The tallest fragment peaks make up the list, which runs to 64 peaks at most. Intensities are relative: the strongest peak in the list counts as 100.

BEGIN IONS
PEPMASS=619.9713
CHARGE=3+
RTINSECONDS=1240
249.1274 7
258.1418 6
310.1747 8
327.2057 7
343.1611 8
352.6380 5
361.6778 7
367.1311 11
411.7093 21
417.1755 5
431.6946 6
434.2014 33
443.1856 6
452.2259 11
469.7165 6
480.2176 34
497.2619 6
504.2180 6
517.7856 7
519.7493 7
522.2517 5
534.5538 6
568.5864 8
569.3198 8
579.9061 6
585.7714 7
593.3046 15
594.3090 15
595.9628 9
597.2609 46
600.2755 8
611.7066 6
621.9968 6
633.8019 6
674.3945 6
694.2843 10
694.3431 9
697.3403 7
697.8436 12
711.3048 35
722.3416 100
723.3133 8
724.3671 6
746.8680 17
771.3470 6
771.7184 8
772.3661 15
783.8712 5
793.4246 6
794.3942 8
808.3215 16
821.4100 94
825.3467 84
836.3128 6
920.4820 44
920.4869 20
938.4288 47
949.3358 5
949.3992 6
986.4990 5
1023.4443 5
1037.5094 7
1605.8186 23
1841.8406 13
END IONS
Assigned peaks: 343.1611 internal-NDI, 361.6778 b6++, 367.1311 b3, 417.1755 y4-NH3, 434.2014 y4, 452.2259 b8-NH3++, 469.7165 y8++, 480.2176 b4, 593.3046 b5, 597.2609 y5, 694.2843 y6-NH3, 711.3048 y6, 722.3416 b6, 808.3215 y7-NH3, 821.4100 b7, 825.3467 y7, 920.4820 b8, 938.4288 y8, 1037.5094 y9
Best candidate: HNDIIEVVLNNYDSGR
ID confidence: high, 99%
Molecular formula: C79H124N24O28 | Theoretical neutral mass: 1856.9017 Da | Share of listed intensity explained: 62% | Backbone bonds with an ion: 10 of 15 | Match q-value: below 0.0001 | Protein: Iron transport multicopper oxidase FET5 (FET5, P43561) | Organism: Saccharomyces cerevisiae

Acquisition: The material is from Saccharomyces cerevisiae. Vacuoles were isolated from wild-type and vps35 deletion Saccharomyces cerevisiae grown to stationary phase and analysed by label-free proteomics. The aim was to identify retromer cargoes that accumulate in vacuoles when the retromer subunit Vps35 is missing. Recorded for this sample: strain: BY4741; material: isolated vacuoles; genotype: vps35 deletion; time: stationary phase. Proteolytic enzyme: trypsin. Measurements were performed with timsTOF Pro as the instrument.